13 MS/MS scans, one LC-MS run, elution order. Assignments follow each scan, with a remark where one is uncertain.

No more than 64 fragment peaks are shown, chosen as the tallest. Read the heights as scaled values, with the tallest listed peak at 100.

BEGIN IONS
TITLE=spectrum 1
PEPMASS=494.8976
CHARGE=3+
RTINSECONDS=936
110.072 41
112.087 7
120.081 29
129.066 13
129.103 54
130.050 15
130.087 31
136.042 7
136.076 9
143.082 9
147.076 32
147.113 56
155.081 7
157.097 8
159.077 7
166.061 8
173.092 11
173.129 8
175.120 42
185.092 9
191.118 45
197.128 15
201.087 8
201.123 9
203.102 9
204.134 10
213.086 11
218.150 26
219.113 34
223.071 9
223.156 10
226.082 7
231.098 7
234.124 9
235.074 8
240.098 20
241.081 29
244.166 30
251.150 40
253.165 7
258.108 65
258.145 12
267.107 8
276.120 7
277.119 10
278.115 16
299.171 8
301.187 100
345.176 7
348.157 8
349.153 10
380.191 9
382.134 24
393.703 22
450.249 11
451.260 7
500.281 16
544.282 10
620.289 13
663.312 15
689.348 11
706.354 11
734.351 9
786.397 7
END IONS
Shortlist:
1. IRTEM(+31.99)AETENEK, probability 40%
2. none of these, probability 60%
Annotation: Imm-R-NH3 (112.09), y1-H2O (129.10), y1-NH3 (130.09), y1 (147.11), b2-NH3 (253.17), y2-H2O (258.15), b4 (500.28), y5 (620.29), b5 (663.31), a6 (706.35), b6 (734.35)

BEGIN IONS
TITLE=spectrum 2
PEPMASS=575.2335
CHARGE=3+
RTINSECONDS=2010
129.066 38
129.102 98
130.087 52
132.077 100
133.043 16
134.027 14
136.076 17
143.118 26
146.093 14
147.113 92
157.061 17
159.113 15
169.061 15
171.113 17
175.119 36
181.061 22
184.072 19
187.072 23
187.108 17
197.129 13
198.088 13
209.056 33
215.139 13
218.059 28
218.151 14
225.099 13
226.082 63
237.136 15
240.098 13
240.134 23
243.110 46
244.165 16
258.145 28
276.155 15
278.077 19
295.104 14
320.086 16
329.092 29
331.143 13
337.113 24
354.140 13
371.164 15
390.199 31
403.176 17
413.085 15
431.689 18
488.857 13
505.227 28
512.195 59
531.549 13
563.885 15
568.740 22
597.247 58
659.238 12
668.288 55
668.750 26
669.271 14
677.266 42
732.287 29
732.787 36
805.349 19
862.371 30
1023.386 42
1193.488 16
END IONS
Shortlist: unknown

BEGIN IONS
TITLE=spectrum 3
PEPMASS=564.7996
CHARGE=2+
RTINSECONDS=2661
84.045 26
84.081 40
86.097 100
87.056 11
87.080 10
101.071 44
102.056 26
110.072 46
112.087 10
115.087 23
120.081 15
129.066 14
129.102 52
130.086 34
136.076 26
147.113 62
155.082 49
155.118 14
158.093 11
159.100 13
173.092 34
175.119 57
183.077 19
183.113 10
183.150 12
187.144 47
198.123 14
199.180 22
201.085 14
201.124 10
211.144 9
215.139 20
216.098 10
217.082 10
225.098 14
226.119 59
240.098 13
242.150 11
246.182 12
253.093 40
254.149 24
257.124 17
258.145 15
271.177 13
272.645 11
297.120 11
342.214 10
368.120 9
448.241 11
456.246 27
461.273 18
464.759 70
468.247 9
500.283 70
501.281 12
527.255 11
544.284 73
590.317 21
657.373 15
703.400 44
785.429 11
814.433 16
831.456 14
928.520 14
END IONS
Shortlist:
1. EAPQLESQVK, probability 99%
Elemental formula: C48H81N13O18 | Explained intensity: 48% | Bonds covered: 8 of 9 | Order taken from the database: S7-Q8
Annotation: Imm-E-H2O (84.05), Imm-K-NH3 (84.08), Imm-L/I (86.10), Imm-Q (101.07), a1 (102.06), y1-H2O (129.10), y1-NH3 (130.09), y1 (147.11), a2 (173.09), b2-H2O (183.08), b2 (201.09), y2 (246.18), y8-NH3 2+ (456.25), y4 (461.27), y8 2+ (464.76), int(PQLE) (468.25), y9 2+ (500.28), y5 (590.32), y6 (703.40), y7-NH3 (814.43), y7 (831.46), y8 (928.52)

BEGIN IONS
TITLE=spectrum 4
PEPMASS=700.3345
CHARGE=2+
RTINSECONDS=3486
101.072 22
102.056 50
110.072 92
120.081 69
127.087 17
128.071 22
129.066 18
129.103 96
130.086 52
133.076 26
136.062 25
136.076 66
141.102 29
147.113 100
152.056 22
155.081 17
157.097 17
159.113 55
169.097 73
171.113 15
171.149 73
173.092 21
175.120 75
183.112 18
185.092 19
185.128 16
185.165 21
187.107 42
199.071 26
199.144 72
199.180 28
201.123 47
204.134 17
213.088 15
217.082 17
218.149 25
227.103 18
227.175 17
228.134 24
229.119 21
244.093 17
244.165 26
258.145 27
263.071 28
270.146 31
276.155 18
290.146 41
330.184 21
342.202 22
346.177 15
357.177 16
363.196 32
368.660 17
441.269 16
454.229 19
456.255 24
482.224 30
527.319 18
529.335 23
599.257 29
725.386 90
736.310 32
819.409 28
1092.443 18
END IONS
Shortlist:
1. SSLFDIHGHDDR at M+1, probability 40%
2. LESSEESYAKEK, probability 5%
3. none of these, probability 55%
Another sequence also explains some of the peaks.
Annotation (best match): Imm-H (110.07), Imm-F (120.08), y1 (175.12), b3-H2O (270.15), y2 (290.15), y6 2+ (368.66), y5 (599.26), y6 (736.31)

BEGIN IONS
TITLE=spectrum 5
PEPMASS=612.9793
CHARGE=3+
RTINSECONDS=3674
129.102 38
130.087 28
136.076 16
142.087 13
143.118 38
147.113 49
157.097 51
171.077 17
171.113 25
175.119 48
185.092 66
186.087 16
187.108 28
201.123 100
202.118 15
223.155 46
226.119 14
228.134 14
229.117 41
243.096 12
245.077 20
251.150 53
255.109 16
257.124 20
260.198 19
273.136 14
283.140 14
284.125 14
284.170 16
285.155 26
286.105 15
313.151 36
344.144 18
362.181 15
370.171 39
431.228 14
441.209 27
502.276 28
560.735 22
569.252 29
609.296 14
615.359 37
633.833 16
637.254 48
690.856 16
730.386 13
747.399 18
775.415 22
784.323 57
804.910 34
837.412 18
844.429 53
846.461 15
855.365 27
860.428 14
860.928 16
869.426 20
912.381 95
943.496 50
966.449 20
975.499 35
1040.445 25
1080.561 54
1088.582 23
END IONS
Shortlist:
1. VEDLNK(+58.01)HVNDLAQQR, probability 75%
2. none of these, probability 25%
Annotation: y1 (175.12), a2 (201.12), b2 (229.12), b3 (344.14), y4 (502.28), y5 (615.36), y10 2+ (633.83), y11 2+ (690.86), y6 (730.39), y12 2+ (747.40), y13 2+ (804.91), y7 (844.43), y14-H2O 2+ (860.43), y14-NH3 2+ (860.93), y14 2+ (869.43), y8 (943.50), b8-H2O (975.50), y9 (1080.56)

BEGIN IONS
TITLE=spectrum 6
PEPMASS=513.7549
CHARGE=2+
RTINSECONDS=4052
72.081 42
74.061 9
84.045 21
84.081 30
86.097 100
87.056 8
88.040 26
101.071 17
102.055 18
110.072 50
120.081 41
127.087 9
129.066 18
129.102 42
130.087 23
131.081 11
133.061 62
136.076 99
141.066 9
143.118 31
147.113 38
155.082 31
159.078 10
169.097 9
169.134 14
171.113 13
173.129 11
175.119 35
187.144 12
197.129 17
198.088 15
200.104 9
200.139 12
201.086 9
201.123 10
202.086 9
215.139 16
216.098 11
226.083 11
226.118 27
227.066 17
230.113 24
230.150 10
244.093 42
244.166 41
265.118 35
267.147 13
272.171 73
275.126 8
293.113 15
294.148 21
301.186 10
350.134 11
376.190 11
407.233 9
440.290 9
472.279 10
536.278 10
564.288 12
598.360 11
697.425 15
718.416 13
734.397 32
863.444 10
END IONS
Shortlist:
1. DQFVEIM(+15.99)K at M+1, probability 85%
2. none of these, probability 15%
Elemental formula: C45H72N10O15S | Explained intensity: 38% | Bonds covered: 5 of 7 | Order taken from the database: D1-Q2, F3-V4
Annotation: Imm-V (72.08), Imm-E-H2O (84.05), Imm-K-NH3 (84.08), Imm-L/I (86.10), a1 (88.04), Imm-Q (101.07), Imm-E (102.06), Imm-F (120.08), y1-H2O (129.10), y1-NH3 (130.09), y1 (147.11), a2 (216.10), b2-H2O (226.08), b2-NH3 (227.07), y2-CH4SO (230.15), b2 (244.09), y2 (294.15), y3 (407.23), y4-CH4SO (472.28), y4 (536.28), y6-CH4SO (718.42)

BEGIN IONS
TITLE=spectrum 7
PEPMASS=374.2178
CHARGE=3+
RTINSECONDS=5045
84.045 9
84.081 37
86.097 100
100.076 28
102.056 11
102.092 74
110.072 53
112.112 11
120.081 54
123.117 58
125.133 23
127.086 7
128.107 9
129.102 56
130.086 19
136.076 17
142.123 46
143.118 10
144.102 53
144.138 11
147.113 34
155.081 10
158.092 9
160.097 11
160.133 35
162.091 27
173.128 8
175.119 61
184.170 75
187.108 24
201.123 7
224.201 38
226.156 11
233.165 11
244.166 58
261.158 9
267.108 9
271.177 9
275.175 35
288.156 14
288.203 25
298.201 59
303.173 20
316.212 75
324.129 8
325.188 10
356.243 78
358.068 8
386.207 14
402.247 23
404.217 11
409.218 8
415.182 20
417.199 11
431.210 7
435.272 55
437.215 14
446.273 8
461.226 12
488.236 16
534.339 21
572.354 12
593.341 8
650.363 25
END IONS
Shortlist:
1. TK(+58.01)EAVVFLR, probability 75%
2. none of these, probability 25%
Annotation: Imm-E-H2O (84.05), Imm-L/I (86.10), Imm-E (102.06), Imm-F (120.08), y1-NH3 (158.09), y1 (175.12), y2-NH3 (271.18), b2 (288.16), y2 (288.20), b3 (417.20), y3 (435.27), b4 (488.24), y4 (534.34)

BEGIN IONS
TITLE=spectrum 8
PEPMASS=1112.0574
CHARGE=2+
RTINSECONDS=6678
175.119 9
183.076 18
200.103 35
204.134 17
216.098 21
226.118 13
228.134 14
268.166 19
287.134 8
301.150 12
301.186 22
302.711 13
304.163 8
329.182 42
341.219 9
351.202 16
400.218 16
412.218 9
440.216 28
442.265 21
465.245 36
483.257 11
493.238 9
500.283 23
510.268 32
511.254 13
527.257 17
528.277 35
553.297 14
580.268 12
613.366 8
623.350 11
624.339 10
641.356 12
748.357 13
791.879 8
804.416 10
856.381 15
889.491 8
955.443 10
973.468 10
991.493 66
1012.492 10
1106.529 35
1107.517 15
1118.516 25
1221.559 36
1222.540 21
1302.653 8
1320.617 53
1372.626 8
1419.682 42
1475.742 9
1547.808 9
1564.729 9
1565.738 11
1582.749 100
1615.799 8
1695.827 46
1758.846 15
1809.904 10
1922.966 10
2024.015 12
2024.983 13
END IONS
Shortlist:
1. AQTGGLIYVVDDSRPAN(+0.98)NFGK, probability 99%
Elemental formula: C97H151N27O33 | Explained intensity: 71% | Bonds covered: 14 of 20 | Order taken from the database: A1-Q2, G4-L6, S13-R14, P15-A16, G20-K21
Annotation: b2-NH3 (183.08), b2 (200.10), y2 (204.13), int(TGG) (216.10), int(GGL) (228.13), int(QTG) (287.13), b3 (301.15), int(TGGL) (329.18), int(GGLI) (341.22), y3 (351.20), y4 (465.25), a6 (500.28), b6-H2O (510.27), b6-NH3 (511.25), b6 (528.28), y5 (580.27), a7 (613.37), b7-H2O (623.35), b7-NH3 (624.34), b7 (641.36), y7 (748.36), y14 2+ (791.88), b8 (804.42), y9-H2O (973.47), y9 (991.49), y19 2+ (1012.49), y10 (1106.53), y11 (1221.56), y12 (1320.62), y13 (1419.68), b14 (1475.74), y14-H2O (1564.73), y14-NH3 (1565.74), y14 (1582.75), y15 (1695.83), b17 (1758.85), y18 (1922.97), y19 (2024.02)

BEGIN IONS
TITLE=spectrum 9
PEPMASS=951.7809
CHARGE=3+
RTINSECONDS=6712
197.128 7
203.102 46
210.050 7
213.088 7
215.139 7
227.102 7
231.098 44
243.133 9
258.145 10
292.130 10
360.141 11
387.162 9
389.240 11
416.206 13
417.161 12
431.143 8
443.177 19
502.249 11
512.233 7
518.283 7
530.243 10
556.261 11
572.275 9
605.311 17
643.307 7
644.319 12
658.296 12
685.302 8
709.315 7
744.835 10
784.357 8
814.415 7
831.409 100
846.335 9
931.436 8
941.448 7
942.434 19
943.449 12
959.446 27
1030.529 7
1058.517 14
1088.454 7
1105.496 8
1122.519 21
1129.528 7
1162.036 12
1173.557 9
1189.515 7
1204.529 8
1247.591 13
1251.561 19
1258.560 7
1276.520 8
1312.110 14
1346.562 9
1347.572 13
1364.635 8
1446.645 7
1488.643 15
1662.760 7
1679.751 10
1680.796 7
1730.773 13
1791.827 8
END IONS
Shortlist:
1. TEEGLIC(+57.02)RVN(+0.98)GEEIEYQPESEIEK at M+1, probability 90%
Elemental formula: C120H190N30O48S | Explained intensity: 71% | Bonds covered: 15 of 23 | Order taken from the database: T1-E2, C7-R8, G11-E13, Y16-Q17, P18-E19, I22-K24
Annotation: a2 (203.10), b2-H2O (213.09), int(EI-CO) (215.14), int(PE) (227.10), b2 (231.10), int(EI) (243.13), y2-H2O (258.15), int(YQ) (292.13), b3 (360.14), y3 (389.24), y7 2+ (416.21), b4 (417.16), int(PESE) (443.18), a5 (502.25), b5-H2O (512.23), y4 (518.28), b5 (530.24), int(PESEI) (556.26), y5 (605.31), int(PESEIE) (685.30), b13 2+ (744.84), y7 (831.41), b8-H2O (941.45), b8-NH3 (942.43), b8 (959.45), a9 (1030.53), b9 (1058.52), y18 2+ (1105.50), y9 (1122.52), y19 2+ (1162.04), b10 (1173.56), y10 (1251.56), y11 (1364.64), b13 (1488.64), y14-NH3 (1662.76), y14 (1679.75), b15 (1730.77)

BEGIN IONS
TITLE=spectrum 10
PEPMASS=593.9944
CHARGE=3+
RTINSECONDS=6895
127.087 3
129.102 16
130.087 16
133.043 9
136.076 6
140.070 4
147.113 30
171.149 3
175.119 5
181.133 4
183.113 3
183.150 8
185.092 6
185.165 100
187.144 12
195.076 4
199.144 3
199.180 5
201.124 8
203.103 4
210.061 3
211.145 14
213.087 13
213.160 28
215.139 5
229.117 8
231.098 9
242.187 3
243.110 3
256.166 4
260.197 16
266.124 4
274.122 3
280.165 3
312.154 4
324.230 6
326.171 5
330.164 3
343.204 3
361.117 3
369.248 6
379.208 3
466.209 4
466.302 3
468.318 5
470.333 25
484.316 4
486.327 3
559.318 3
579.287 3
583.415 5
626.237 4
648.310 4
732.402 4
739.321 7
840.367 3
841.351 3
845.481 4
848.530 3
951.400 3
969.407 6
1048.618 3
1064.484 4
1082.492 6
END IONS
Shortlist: no confident match

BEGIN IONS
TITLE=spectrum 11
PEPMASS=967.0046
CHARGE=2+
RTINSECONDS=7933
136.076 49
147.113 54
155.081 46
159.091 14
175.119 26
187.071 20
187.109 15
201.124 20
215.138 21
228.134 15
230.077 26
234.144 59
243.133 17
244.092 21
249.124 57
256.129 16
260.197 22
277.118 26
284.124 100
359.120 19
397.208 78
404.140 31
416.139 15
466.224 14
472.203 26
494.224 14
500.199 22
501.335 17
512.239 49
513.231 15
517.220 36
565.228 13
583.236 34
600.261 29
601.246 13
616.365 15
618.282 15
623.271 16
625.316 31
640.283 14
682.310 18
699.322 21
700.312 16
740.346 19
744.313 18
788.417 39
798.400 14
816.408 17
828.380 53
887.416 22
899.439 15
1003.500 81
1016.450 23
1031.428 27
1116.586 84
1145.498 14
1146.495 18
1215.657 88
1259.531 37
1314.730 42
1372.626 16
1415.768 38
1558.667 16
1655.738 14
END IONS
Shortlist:
1. SSDNLTVVISQGDDQILK at M+1, probability 99%
Elemental formula: C81H138N22O32 | Explained intensity: 41% | Bonds covered: 11 of 17 | Order taken from the database: S1-N4, S10-Q11, G12-D13, Q15-I16
Annotation: y1 (147.11), y2 (260.20), int(DDQ) (359.12), b4 (404.14), int(QGDD) (416.14), int(DDQI) (472.20), b5-NH3 (500.20), y4 (501.34), b5 (517.22), b6-H2O (600.26), b6-NH3 (601.25), y5 (616.37), b6 (618.28), b7-H2O (699.32), b7-NH3 (700.31), y7 (788.42), b8-H2O (798.40), b8 (816.41), y8-NH3 (899.44), y9 (1003.50), y10 (1116.59), y11 (1215.66), y12 (1314.73), y13 (1415.77)

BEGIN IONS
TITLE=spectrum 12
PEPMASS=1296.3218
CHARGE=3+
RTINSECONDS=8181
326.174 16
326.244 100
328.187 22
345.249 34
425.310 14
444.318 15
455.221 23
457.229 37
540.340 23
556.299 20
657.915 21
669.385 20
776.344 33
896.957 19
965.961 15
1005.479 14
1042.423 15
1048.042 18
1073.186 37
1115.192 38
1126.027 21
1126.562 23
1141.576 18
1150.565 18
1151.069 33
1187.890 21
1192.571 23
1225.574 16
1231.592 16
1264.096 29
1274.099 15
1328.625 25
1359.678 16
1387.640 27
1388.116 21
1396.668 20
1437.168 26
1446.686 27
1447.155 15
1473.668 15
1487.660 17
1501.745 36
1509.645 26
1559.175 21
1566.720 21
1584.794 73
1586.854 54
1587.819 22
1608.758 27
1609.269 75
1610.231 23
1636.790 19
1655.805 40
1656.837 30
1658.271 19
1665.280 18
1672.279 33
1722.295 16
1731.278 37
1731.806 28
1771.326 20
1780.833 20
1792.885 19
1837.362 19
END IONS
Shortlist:
1. IVIVDEPEVVHEAAPEEVHHAPEEVEEAEEVVVVK at M+2, probability 90%
Elemental formula: C172H270N42O60 | Explained intensity: 41% | Bonds covered: 12 of 34 | Order taken from the database: I1-I3, P7-V10, H11-A14, P15-H19, P22-E24, V25-V31, V33-K35
Annotation: b3 (326.24), int(IVD) (328.19), y3 (345.25), b4 (425.31), y4 (444.32), int(IVDE) (457.23), b5 (540.34), b6 (669.39), y16 2+ (896.96), b21 2+ (1151.07), y21 2+ (1192.57), b24 2+ (1328.63), y25-H2O 2+ (1387.64), y25 2+ (1396.67), y14 (1584.79), y29 2+ (1608.76), y29 2+ isotope (1609.27), y15 (1655.81), y31-NH3 2+ (1722.30), y32-H2O 2+ (1771.33), y16 (1792.89)

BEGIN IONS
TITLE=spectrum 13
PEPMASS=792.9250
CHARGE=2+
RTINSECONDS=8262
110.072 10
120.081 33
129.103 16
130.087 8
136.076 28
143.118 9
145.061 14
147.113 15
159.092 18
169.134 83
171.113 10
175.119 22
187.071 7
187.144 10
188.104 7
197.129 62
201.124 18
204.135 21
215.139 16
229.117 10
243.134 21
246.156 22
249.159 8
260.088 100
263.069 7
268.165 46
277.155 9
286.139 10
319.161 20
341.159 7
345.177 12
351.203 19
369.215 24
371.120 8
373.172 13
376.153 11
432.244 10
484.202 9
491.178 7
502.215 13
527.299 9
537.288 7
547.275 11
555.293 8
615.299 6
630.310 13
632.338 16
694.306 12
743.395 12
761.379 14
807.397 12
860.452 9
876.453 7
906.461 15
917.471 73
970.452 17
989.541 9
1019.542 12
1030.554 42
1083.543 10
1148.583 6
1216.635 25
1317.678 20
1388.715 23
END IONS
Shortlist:
1. PVATWLGVESLGEAR, probability 99%
Elemental formula: C71H113N19O22 | Explained intensity: 52% | Bonds covered: 10 of 14 | Order taken from the database: P1-V2, S10-E13
Annotation: int(VA-CO) (143.12), Imm-W (159.09), a2 (169.13), int(VA) (171.11), y1 (175.12), int(GE) (187.07), b2 (197.13), int(SL) (201.12), int(VE) (229.12), y2 (246.16), b3 (268.17), int(GVE) (286.14), b4-H2O (351.20), b4 (369.22), int(GVES) (373.17), y5-H2O (527.30), b5-H2O (537.29), b5 (555.29), y6 (632.34), y7 (761.38), y8 (860.45), y9 (917.47), y10 (1030.55), y11 (1216.64), y12 (1317.68), y13 (1388.72)

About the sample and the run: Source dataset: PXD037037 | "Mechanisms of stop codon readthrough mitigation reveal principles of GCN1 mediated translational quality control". Organisms in this study: Caenorhabditis elegans and Homo sapiens. Proteins were proteolysed with trypsin. Acquired on Q Exactive HF with HCD.